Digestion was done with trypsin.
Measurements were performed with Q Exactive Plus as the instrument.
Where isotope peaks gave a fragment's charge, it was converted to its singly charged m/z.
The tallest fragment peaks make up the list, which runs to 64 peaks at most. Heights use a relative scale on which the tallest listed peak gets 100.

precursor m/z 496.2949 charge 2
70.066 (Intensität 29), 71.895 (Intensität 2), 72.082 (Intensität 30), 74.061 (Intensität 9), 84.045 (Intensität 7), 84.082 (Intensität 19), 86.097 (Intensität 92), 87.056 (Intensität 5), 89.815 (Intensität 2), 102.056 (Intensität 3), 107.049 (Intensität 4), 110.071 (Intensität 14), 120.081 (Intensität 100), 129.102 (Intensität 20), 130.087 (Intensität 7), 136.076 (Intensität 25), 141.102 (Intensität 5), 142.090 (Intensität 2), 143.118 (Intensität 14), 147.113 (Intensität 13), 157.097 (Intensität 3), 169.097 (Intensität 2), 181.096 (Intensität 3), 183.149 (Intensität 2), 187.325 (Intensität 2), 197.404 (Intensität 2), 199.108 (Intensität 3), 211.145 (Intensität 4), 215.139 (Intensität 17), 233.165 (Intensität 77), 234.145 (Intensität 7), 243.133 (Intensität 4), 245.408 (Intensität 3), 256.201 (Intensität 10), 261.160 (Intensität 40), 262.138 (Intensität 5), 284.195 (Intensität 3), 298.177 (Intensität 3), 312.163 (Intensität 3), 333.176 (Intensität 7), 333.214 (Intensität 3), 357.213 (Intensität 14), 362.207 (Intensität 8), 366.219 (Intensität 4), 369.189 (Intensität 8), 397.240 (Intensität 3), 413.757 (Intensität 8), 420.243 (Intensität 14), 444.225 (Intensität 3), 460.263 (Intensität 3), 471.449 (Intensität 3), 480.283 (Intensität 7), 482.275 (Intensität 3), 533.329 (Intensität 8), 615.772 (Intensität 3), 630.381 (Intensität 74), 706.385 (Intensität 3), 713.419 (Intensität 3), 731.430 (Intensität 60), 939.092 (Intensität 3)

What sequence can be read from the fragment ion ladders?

Precursor record: m/z 496.2949 | charge 2+ | neutral mass 990.575 Da.

y series, read from the C-terminus, beginning at water plus a proton (19.018):
y1 147.113: +128.095 = K
y2 234.145: +87.032 = S
y3 333.214: +99.069 = V
y4 420.243: +87.029 = S
y5 533.329: +113.086 = L/I
y6 630.381: +97.052 = P
y7 731.430: +101.049 = T
From the last y ion up to MH+: 260.15 = a gap that could be F + L/I

b series, reading in from the N-terminus, initial value a proton (1.007):
b2 261.160: +260.153 = a gap that could be F + L/I
b3 362.207: +101.047 = T

The steps fix (260.153 Da)TPLSVSK, where a mass stands for residues that they leave open. I and L are not distinguished.

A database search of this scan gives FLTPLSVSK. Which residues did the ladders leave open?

260.153: FL, 260.152 by calculation
Its calculated mass is 990.575 Da, and the precursor gives 990.575.

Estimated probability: 99%
Peaks accounted for:
70.066,imm. P
72.082,imm. V
74.061,imm. T
84.082,imm. K-NH3
86.097,imm. L/I
120.081,imm. F
129.102,y1-H2O
130.087,y1-NH3
147.113,y1
181.096,internal TP-H2O
183.149,internal PL-CO
199.108,internal TP
211.145,internal PL
215.139,internal LT
233.165,a2
234.145,y2
261.160,b2
298.177,internal PLS
333.214,y3
357.213,y7-H2O 2+
362.207,b3
366.219,y7 2+
413.757,y8-H2O 2+
420.243,y4
533.329,y5
630.381,y6
713.419,y7-H2O
731.430,y7